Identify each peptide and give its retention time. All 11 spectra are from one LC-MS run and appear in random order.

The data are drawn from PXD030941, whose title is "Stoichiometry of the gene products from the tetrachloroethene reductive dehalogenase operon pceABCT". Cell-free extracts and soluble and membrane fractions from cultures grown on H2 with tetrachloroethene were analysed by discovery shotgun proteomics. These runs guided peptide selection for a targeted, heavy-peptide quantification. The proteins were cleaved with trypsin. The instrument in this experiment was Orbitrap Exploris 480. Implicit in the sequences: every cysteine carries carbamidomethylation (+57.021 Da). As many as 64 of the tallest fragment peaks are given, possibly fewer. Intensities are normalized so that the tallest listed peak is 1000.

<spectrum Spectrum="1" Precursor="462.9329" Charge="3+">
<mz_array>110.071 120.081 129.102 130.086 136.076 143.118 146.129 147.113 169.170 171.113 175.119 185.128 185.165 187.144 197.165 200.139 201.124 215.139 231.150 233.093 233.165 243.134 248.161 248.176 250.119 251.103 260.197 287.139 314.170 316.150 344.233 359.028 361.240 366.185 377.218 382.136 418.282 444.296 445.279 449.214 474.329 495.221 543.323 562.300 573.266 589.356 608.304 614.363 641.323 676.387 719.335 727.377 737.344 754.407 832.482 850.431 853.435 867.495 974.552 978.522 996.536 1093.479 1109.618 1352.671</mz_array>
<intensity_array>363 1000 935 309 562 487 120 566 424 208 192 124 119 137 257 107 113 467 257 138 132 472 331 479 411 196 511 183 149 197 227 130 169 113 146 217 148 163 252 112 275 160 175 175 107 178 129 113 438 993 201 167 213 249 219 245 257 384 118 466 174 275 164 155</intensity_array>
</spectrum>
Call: AVLEAAGVSDILTK
P(correct): 0.99
What each peak is: [(676.387, "y6"), (129.102, "y1-H2O"), (147.113, "y1"), (143.118, "a2"), (248.161, "y2"), (130.086, "y1-NH3"), (474.329, "y4"), (832.482, "y8"), (171.113, "b2"), (316.150, "internal SDI"), (589.356, "y5"), (314.170, "internal LEA"), (974.552, "y10")]
RT (min): 62.8

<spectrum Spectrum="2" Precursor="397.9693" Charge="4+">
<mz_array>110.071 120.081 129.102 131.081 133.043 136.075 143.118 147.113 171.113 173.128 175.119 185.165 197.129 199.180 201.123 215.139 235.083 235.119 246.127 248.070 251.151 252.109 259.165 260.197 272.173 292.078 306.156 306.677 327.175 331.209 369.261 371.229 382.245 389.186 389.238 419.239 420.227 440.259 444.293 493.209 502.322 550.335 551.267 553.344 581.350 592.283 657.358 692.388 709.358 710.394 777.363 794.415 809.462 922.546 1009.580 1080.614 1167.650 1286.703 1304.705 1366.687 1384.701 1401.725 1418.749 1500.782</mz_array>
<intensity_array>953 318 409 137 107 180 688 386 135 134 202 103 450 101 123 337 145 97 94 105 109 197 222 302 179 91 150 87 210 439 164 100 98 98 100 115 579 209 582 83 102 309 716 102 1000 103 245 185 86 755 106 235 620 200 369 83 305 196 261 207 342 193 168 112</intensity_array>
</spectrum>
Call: AVNHSASLVEHLGVR
P(correct): 0.99
What each peak is: [(581.350, "y5"), (110.071, "immonium H"), (710.394, "y6"), (143.118, "a2"), (809.462, "y7"), (444.293, "y4"), (420.227, "b12+++"), (331.209, "y3"), (1009.580, "y9"), (1167.650, "y11"), (1304.705, "y12"), (175.119, "y1"), (922.546, "y8"), (252.109, "internal NH"), (1286.703, "y12-H2O"), (1401.725, "y13-NH3"), (692.388, "y6-H2O"), (1418.749, "y13"), (171.113, "b2"), (173.128, "internal SL-CO"), (201.123, "internal SL"), (1500.782, "y14-NH3"), (251.151, "internal HL"), (371.229, "internal ASLV"), (1080.614, "y10")]
RT (min): 49.1

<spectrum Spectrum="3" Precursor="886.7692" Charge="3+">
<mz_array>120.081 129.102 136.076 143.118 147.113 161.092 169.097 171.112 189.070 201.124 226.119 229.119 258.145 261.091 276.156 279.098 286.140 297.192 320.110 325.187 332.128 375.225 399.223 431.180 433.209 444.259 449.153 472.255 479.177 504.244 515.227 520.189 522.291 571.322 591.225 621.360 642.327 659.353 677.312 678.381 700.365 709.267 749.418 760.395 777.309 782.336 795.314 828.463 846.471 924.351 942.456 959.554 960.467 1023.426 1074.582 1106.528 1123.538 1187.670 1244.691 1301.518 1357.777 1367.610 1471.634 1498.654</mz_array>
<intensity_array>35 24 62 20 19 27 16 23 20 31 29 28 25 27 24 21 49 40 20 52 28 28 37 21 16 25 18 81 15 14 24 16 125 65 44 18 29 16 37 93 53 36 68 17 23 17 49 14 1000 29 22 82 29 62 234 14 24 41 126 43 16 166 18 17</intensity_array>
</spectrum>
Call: GMMEAAGFEVYDLGIDIPAGVFVEK
P(correct): 0.99
What each peak is: [(846.471, "y8"), (1074.582, "y10"), (1244.691, "y12"), (522.291, "y4"), (678.381, "y6"), (959.554, "y9"), (472.255, "internal PAGVF"), (749.418, "y7"), (571.322, "internal PAGVFV"), (136.076, "immonium Y"), (1023.426, "b10"), (325.187, "internal PAGV"), (795.314, "b8"), (286.140, "internal DLG"), (591.225, "b6"), (1301.518, "b12"), (1187.670, "y11"), (399.223, "internal DLGI"), (120.081, "immonium F"), (201.124, "internal EV-CO"), (924.351, "b9"), (226.119, "internal PAG"), (375.225, "y3"), (229.119, "internal EV"), (332.128, "internal MEA"), (261.091, "internal ME"), (258.145, "y2-H2O"), (129.102, "y1-H2O"), (276.156, "y2"), (171.112, "internal LG"), (777.309, "b8-H2O"), (279.098, "internal YD"), (143.118, "internal LG-CO"), (320.110, "b3"), (189.070, "b2"), (147.113, "y1"), (1471.634, "b14"), (449.153, "b4"), (621.360, "y5"), (169.097, "internal PA"), (1357.777, "y13"), (520.189, "b5"), (433.209, "internal GFEV"), (828.463, "y8-H2O")]
RT (min): 77.8

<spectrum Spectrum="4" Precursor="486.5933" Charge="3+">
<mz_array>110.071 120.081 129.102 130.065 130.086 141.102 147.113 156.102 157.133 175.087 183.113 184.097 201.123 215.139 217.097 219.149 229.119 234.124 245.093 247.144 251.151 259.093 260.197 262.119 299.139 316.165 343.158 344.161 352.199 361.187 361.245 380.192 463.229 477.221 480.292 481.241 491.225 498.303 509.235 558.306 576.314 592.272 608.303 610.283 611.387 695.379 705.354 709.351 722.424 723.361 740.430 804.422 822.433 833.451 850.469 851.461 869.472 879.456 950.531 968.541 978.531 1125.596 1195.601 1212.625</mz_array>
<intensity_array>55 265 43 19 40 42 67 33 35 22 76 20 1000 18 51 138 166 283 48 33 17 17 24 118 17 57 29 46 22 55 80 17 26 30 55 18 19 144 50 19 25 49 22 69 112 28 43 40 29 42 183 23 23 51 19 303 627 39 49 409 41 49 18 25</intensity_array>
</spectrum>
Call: DLNFVEEIHTLK
P(correct): 0.99
What each peak is: [(201.123, "a2"), (869.472, "y7"), (968.541, "y8"), (851.461, "y7-H2O"), (234.124, "internal NF-CO"), (120.081, "immonium F"), (740.430, "y6"), (229.119, "b2"), (498.303, "y4"), (219.149, "internal FV-CO"), (262.119, "internal NF"), (611.387, "y5"), (361.245, "y3"), (147.113, "y1"), (361.187, "internal NFV"), (110.071, "immonium H"), (480.292, "y4-H2O"), (509.235, "internal EEIH"), (950.531, "y8-H2O"), (129.102, "y1-H2O"), (130.086, "y1-NH3"), (247.144, "internal FV"), (343.158, "b3"), (722.424, "y6-H2O"), (1212.625, "y10-NH3"), (260.197, "y2"), (352.199, "internal IHT"), (558.306, "y9++"), (481.241, "internal EIHT"), (215.139, "internal TL"), (380.192, "internal EIH"), (259.093, "internal EE"), (251.151, "internal IH")]
RT (min): 64.8

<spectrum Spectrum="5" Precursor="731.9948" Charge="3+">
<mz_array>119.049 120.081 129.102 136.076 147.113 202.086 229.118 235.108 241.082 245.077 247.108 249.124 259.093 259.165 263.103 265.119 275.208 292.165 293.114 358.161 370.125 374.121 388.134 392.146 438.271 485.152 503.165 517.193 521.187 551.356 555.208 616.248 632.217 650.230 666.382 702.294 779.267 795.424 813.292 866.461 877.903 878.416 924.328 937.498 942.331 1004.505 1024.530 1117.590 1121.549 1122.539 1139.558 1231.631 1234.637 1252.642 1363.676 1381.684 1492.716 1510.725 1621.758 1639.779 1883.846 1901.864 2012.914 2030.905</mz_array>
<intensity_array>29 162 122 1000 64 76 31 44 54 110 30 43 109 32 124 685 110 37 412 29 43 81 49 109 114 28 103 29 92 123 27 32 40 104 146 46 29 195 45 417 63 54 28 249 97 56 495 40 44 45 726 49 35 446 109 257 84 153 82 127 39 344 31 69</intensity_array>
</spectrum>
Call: YEFDEEELDSAAEDLYKK
P(correct): 0.99
What each peak is: [(136.076, "immonium Y"), (1139.558, "y10"), (265.119, "a2"), (1024.530, "y9"), (1252.642, "y11"), (866.461, "y7"), (293.114, "b2"), (1901.864, "y16"), (1381.684, "y12"), (937.498, "y8"), (795.424, "y6"), (120.081, "immonium F"), (1510.725, "y13"), (666.382, "y5"), (1639.779, "y14"), (263.103, "internal FD"), (551.356, "y4"), (129.102, "y1-H2O"), (438.271, "y3"), (275.208, "y2"), (245.077, "internal DE"), (392.146, "internal EFD"), (1363.676, "y12-H2O"), (259.093, "internal EE"), (503.165, "internal DEEE"), (942.331, "b7"), (521.187, "internal EFDE"), (1492.716, "y13-H2O"), (1621.758, "y14-H2O"), (374.121, "internal DEE"), (2030.905, "y17"), (147.113, "y1"), (877.903, "y15++"), (241.082, "internal EE-H2O"), (388.134, "internal EEE"), (813.292, "b6"), (1122.539, "y10-NH3"), (1121.549, "y10-H2O"), (235.108, "internal FD-CO"), (370.125, "internal EEE-H2O"), (1883.846, "y16-H2O"), (292.165, "internal YK"), (1234.637, "y11-H2O"), (229.118, "internal LD"), (358.161, "internal ELD"), (924.328, "b7-H2O"), (555.208, "b4")]
RT (min): 63.2

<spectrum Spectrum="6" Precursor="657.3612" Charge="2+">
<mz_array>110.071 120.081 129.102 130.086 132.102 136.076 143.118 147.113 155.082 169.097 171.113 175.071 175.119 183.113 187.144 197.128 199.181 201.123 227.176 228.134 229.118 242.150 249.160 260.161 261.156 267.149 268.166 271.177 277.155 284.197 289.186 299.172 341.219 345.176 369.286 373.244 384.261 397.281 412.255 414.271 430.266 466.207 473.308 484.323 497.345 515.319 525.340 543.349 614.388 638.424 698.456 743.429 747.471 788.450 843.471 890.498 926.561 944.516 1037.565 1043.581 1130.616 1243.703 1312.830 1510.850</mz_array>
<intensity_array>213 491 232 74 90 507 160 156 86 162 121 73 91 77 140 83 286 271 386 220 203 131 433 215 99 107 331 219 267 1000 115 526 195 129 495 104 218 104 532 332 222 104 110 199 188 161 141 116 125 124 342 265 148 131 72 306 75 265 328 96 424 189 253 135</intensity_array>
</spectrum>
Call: YLFFEVTPVAK
P(correct): 0.99
What each peak is: [(136.076, "immonium Y"), (120.081, "immonium F"), (249.160, "a2"), (414.271, "y4"), (268.166, "internal PVA"), (1037.565, "y9"), (890.498, "y8"), (201.123, "y2-NH3"), (277.155, "b2"), (743.429, "y7"), (129.102, "y1-H2O"), (515.319, "y5"), (147.113, "y1"), (614.388, "y6"), (130.086, "y1-NH3")]
RT (min): 70.1

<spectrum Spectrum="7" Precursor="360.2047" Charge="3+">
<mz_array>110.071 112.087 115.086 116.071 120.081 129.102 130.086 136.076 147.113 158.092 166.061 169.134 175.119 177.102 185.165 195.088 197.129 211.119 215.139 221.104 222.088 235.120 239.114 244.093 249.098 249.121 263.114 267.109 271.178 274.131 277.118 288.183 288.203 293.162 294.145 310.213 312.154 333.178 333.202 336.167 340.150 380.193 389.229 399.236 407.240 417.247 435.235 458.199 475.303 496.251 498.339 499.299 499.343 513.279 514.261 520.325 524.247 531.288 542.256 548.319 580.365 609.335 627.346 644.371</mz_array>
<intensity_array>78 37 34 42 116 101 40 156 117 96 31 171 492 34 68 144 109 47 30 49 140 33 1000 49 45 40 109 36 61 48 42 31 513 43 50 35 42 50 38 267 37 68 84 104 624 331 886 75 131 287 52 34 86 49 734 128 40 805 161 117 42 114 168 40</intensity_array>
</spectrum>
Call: THPVLNELR
P(correct): 0.99
What each peak is: [(239.114, "b2"), (435.235, "b4"), (531.288, "y4"), (514.261, "y4-NH3"), (407.240, "a4"), (288.203, "y2"), (175.119, "y1"), (417.247, "y3"), (336.167, "b3"), (169.134, "internal PV-CO"), (627.346, "y5-NH3"), (520.325, "a5"), (548.319, "b5"), (197.129, "internal PV"), (399.236, "y3-H2O"), (158.092, "y1-NH3"), (110.071, "immonium H"), (271.178, "y2-NH3"), (244.093, "internal NE"), (221.104, "b2-H2O"), (513.279, "y4-H2O"), (211.119, "a2"), (644.371, "y5"), (112.087, "immonium R-NH3"), (310.213, "internal PVL"), (235.120, "internal HP")]
RT (min): 45.4

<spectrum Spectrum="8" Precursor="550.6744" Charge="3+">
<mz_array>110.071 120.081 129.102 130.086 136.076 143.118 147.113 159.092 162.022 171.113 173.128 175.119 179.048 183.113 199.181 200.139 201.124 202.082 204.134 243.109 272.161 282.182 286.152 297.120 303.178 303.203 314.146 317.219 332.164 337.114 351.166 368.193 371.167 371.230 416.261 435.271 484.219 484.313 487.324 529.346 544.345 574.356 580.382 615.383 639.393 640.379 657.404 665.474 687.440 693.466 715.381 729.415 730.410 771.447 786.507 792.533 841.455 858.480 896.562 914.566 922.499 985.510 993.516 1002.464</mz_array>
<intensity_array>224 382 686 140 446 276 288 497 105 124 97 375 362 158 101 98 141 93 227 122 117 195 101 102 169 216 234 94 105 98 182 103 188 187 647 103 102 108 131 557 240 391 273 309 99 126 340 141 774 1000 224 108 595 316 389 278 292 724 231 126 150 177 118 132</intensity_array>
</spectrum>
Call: LGLKPALVSNQILQR
P(correct): 0.99
What each peak is: [(693.466, "b7"), (858.480, "y7"), (416.261, "y3"), (529.346, "y4"), (175.119, "y1"), (657.404, "y5"), (771.447, "y6"), (841.455, "y7-NH3"), (792.533, "b8"), (143.118, "a2"), (580.382, "b6"), (282.182, "b6-NH3++"), (371.230, "internal ALVS"), (303.178, "y2"), (665.474, "a7"), (640.379, "y5-NH3"), (171.113, "b2"), (286.152, "y2-NH3")]
RT (min): 59.2

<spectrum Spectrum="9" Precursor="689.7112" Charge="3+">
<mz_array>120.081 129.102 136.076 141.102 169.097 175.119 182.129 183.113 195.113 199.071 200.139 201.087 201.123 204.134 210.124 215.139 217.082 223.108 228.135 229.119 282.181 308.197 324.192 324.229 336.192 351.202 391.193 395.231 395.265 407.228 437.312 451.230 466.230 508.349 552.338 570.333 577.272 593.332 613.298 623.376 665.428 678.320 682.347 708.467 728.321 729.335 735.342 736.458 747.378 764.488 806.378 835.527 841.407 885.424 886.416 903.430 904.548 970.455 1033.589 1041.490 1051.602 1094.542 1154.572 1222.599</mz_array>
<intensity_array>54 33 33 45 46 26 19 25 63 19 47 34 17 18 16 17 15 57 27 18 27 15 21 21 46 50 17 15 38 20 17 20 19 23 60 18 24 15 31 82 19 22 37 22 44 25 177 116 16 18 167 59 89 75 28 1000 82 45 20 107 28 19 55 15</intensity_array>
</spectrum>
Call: APLILDIVSEIPAGTWSER
P(correct): 0.99
What each peak is: [(903.430, "y8"), (735.342, "y6"), (806.378, "y7"), (736.458, "b7"), (904.548, "b9-H2O"), (623.376, "b6"), (885.424, "y8-H2O"), (552.338, "internal PLILD"), (835.527, "b8"), (169.097, "b2"), (141.102, "a2"), (395.265, "b4"), (1051.602, "b10"), (282.181, "b3"), (175.119, "y1"), (577.272, "y4"), (508.349, "b5"), (678.320, "y5"), (708.467, "a7"), (324.229, "internal PLI"), (1033.589, "b10-H2O"), (199.071, "internal SE-H2O"), (229.119, "internal LD"), (201.123, "internal LD-CO"), (437.312, "internal PLIL"), (391.193, "y3"), (217.082, "internal SE")]
RT (min): 78.1

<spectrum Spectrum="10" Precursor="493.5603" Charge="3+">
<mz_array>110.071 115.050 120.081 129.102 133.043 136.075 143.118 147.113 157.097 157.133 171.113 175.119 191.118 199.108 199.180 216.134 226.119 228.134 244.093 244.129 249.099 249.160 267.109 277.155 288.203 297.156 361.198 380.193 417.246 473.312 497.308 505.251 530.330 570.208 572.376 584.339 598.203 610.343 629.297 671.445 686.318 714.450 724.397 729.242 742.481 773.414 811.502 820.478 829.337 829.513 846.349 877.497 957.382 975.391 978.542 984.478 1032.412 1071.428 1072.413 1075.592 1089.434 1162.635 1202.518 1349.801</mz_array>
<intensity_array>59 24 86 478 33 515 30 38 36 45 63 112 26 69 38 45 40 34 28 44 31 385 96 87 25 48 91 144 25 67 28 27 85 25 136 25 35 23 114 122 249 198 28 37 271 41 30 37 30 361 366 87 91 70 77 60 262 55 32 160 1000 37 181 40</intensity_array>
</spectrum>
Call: YIIGGECGHMWR
P(correct): 0.99
What each peak is: [(1089.434, "y9"), (136.075, "immonium Y"), (249.160, "a2"), (846.349, "y6"), (1032.412, "y8"), (686.318, "y5"), (1202.518, "y10"), (629.297, "y4"), (175.119, "y1"), (361.198, "y2"), (957.382, "y7-H2O"), (277.155, "b2"), (975.391, "y7"), (171.113, "internal IG"), (110.071, "immonium H"), (1071.428, "y9-H2O"), (228.134, "internal IGG"), (133.043, "immonium C(cam)"), (1072.413, "y9-NH3"), (143.118, "internal IG-CO"), (244.093, "internal GGE"), (115.050, "internal GG")]
RT (min): 54.3

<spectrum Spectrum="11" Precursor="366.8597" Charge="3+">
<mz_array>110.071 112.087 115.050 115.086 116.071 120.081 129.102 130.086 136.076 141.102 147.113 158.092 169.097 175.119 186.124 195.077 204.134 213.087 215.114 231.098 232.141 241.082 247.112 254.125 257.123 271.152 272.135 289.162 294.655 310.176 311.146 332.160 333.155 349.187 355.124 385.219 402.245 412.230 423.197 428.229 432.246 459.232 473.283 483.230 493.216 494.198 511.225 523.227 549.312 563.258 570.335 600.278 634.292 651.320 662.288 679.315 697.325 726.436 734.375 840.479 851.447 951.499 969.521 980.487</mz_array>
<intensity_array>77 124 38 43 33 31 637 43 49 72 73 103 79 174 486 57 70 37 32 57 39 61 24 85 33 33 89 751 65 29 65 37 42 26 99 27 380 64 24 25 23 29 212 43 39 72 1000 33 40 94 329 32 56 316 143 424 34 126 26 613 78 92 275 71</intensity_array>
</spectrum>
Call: EENRPAIGGR
P(correct): 0.99
What each peak is: [(511.225, "b4-H2O"), (289.162, "y3"), (840.479, "y8"), (679.315, "b6-H2O"), (402.245, "y4"), (570.335, "y6"), (969.521, "y9"), (473.283, "y5"), (175.119, "y1"), (726.436, "y7"), (112.087, "immonium R-NH3"), (158.092, "y1-NH3"), (355.124, "b3-H2O"), (272.135, "y3-NH3"), (169.097, "internal PA"), (141.102, "internal PA-CO"), (412.230, "y8-NH3++"), (241.082, "b2-H2O"), (231.098, "a2"), (232.141, "y2"), (115.050, "internal GG"), (697.325, "b6"), (271.152, "y3-H2O"), (215.114, "y2-NH3"), (385.219, "y4-NH3")]
RT (min): 33.5